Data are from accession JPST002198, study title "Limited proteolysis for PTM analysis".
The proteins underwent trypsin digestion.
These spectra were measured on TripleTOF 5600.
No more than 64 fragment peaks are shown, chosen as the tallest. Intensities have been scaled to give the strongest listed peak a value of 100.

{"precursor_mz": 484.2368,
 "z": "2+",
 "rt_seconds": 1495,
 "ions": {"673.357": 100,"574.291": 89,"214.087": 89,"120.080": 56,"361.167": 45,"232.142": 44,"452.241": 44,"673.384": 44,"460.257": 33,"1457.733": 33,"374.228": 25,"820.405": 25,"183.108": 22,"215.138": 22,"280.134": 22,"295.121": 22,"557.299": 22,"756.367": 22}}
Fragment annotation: immonium F at 120.080 | y(2)+ at 232.142 | precursor-CH4SO++ at 452.241 | y(4)+ at 460.257 | y(5)+ at 574.291 | y(6)+ at 673.357 | y(7)+ at 820.405
Interpretation: FM[Oxidation]VNVEGR
Confidence: 0.99
Also possible: none
Modified residues: oxidation on M2
Theoretical neutral mass: 966.4593 Da
Precursor mass error: -0.3 ppm
Bonds covered: 5 of 7
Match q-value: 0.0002
Species: Escherichia coli
Observed mass: 966.459 Da
Residues whose order the peaks leave open: V5-E6, G7-R8